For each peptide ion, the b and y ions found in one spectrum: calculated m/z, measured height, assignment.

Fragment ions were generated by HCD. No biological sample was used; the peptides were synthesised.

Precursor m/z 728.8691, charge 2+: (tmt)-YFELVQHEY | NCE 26
393.2336 2 b1
448.1827 27 y3
573.8109 43 b7++
576.2413 6 y4
638.3322 100 b8++
669.3445 10 b3
675.3097 2 y5
782.4286 20 b4
881.4970 31 b5
1009.5556 59 b6
1146.6145 4 b7

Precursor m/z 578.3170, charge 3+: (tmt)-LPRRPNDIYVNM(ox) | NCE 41
166.0532 19 y1
280.0962 8 y2
343.2543 12 b1
376.7583 3 b4++
425.2846 1 b5++
482.3061 9 b6++
539.8196 100 b7++
596.3616 21 b8++
677.8933 31 b9++
727.4275 7 b10++
784.4490 5 b11++

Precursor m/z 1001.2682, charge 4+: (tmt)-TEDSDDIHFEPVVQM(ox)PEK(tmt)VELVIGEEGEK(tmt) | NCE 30
376.2757 9 y1
562.3398 14 y3
571.7618 68 b8++
575.2874 9 b3
645.2960 32 b9++
691.3824 9 y4
709.8173 100 b10++
758.3437 9 b11++
777.3464 5 b5
807.8779 14 b12++
820.4250 9 y5
857.4121 14 b13++
862.1484 5 y19+++
877.4465 36 y6
892.3734 55 b6
921.4414 14 b14++
971.8246 5 b21+++
990.5305 23 y7
994.9591 14 b15++
999.8718 5 y22+++
1004.8474 14 b22+++
1005.4574 50 b7
1007.5773 32 y14++
1037.5664 9 y23+++
1042.5421 9 b23+++
1081.0950 14 y15++
1089.5989 5 y8
1142.5164 9 b8
1145.1243 9 y16++
1194.6584 14 y17++
1202.6830 5 y9
1292.7190 55 y19++
1331.7256 5 y10
1357.2404 14 y20++
1418.6273 9 b10
1430.7939 14 y11

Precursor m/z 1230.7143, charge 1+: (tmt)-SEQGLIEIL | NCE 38
317.2022 25 b1
446.2448 48 b2
574.3034 41 b3
631.3249 100 b4
744.4089 95 b5
857.4930 37 b6
986.5356 40 b7
1099.6196 7 b8

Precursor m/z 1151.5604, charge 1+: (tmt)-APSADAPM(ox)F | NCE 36
301.2073 45 b1
313.1216 5 y2
398.2601 3 b2
410.1744 14 y3
481.2115 1 y4
485.2921 10 b3
556.3292 8 b4
671.3562 100 b5
742.3933 20 b6
839.4460 3 b7

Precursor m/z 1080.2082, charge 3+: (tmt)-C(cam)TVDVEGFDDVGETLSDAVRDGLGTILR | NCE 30
175.1190 27 y1
288.2030 4 y2
390.2009 18 b1
491.2485 7 b2
500.7986 4 y9++
585.8513 100 y11++
590.3170 11 b3
705.3439 57 b4
729.4617 55 y7
793.9467 14 y15++
804.4123 16 b5
844.4887 9 y8
886.9787 5 y17++
933.4549 36 b6
936.5129 73 y18++
990.4764 5 b7
994.0264 46 y19++
1051.5398 5 y20++
1137.5448 5 b8
1153.5848 29 y22++
1218.1061 7 y23++
1252.5718 23 b9
1255.5813 41 b21++
1267.6403 43 y24++
1325.1538 7 y25++
1367.5986 38 b10
1374.6880 9 y26++
1425.2118 7 y27++
1466.6671 5 b11
1532.7528 5 b27++

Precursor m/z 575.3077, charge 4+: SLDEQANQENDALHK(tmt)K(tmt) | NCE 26
201.1234 23 b2
316.1503 12 b3
367.2704 4 y2++
376.2757 10 y1
428.5994 4 y7+++
435.7999 11 y3++
445.1929 6 b4
471.6136 7 y8+++
492.3419 10 y4++
514.2997 10 y9+++
527.8605 12 y5++
552.3141 27 y10+++
573.2515 4 b5
585.3740 6 y6++
618.6793 25 y12+++
642.3954 18 y7++
661.6935 20 y13+++
700.0358 100 y14+++
706.9167 19 y8++
770.9460 11 y9++
827.9675 18 y10++
863.4860 17 y11++

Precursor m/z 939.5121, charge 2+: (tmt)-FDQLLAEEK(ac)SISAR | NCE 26
175.1190 20 y1
246.1561 4 y2
333.1881 14 y3
377.2386 24 b1
446.2722 8 y4
492.2656 100 b2
533.3042 10 y5
620.3242 27 b3
703.4097 21 y6
733.4082 28 b4
832.4523 19 y7
846.4922 30 b5
917.5294 17 b6
961.4949 12 y8
1032.5320 24 y9
1046.5720 13 b7
1145.6161 19 y10
1175.6146 9 b8
1386.7587 18 y12

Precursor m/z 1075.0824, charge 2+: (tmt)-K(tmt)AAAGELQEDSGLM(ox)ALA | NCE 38
203.1390 4 y2
421.2115 2 y4
587.4281 31 b1
614.3767 57 b8++
658.4652 17 b2
678.8980 39 b9++
729.5023 21 b3
736.4115 89 b10++
779.9275 38 b11++
800.5394 15 b4
808.4382 100 b12++
857.5609 8 b5
864.9803 29 b13++
938.4980 7 b14++
974.0165 1 b15++
986.6035 31 b6
1099.6876 17 b7
1227.7461 13 b8
1356.7887 6 b9
1471.8157 9 b10
1558.8477 2 b11
1615.8691 3 b12

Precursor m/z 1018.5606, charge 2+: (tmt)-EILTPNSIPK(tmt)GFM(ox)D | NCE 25
359.2128 20 b1
472.2969 30 b2
585.3809 41 b3
675.8499 4 y10++
686.4286 100 b4
776.4792 21 b10++
804.9899 6 b11++
878.5241 13 b12++
897.5243 5 b6
939.4807 73 y6
952.0418 24 b13++
984.5563 10 b7
1052.5648 6 y7
1097.6404 43 b8
1350.6925 56 y10
1451.7402 15 y11
1564.8242 9 y12